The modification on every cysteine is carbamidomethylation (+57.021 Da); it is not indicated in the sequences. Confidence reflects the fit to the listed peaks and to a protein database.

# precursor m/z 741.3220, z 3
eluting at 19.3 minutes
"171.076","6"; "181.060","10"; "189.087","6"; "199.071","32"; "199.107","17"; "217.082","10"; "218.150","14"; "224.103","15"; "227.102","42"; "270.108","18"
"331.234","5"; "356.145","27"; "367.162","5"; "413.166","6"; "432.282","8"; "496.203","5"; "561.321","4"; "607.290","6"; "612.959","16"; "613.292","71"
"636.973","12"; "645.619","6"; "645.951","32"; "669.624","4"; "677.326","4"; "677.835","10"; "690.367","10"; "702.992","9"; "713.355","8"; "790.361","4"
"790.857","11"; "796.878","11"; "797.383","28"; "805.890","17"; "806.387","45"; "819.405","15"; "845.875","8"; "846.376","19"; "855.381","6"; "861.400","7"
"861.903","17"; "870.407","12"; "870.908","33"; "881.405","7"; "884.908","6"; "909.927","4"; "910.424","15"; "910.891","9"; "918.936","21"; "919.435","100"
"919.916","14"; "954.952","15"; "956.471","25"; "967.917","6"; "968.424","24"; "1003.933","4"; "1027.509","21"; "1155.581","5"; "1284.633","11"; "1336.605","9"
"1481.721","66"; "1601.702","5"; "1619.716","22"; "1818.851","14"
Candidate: ESAPEEGAS(+79.97)EKAHEEETLAK
P(correct): 0.95
Elemental formula: C88H141N24O41P; Intensity explained: 38%; Source protein: AMP-activated protein kinase glycogen-binding domain-containing protein (SMACR_07073, A0A8S8ZLW7); Location: 637-656; Species: Sordaria macrospora; Neutral mass: 2220.944 Da; Residues the ladder does not order: E1-S2, P4-E6, G7-S9, A19-K20
Ion assignments:
| m/z | ion |
|---|---|
| 1481.721 | y14-H3PO4 |
| 199.071 | b2-H2O |
| 356.145 | internal PEE |
| 956.471 | y8 |
| 918.936 | y17-H3PO4++ |
| 1027.509 | y9 |
| 846.376 | y15-NH3++ |
| 270.108 | b3-H2O |
| 805.890 | y15-H3PO4++ |
| 819.405 | y7 |
| 218.150 | y2 |
| 870.407 | y16-H3PO4++ |
| 1284.633 | y11 |
| 217.082 | b2 |
| 690.367 | y6 |
| 910.891 | y16-NH3++ |
| 845.875 | y15-H2O++ |
| 432.282 | y4 |
| 967.917 | y17++ |
| 645.619 | y17+++ |
| 189.087 | a2 |
| 413.166 | internal PEEG |
| 496.203 | b5-H2O |
| 1155.581 | y10 |
| 331.234 | y3 |
| 367.162 | b4-H2O |
| 790.361 | y14++ |
| 677.326 | y12-H3PO4++ |
| 561.321 | y5 |

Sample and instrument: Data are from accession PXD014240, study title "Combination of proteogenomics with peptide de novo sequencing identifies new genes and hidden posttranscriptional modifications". The sample was sourced from Sordaria macrospora. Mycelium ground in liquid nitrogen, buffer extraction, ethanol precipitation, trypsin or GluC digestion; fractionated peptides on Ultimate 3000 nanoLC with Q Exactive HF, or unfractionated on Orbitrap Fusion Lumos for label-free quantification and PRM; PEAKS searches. Sample details: strain: R19027 (wild type); genotype: wild type; genome: PRJNA391581; material: mycelium; time: 7 days; medium: BMM liquid medium; method: trypsin digestion, pH 8. The peptides result from digestion with trypsin.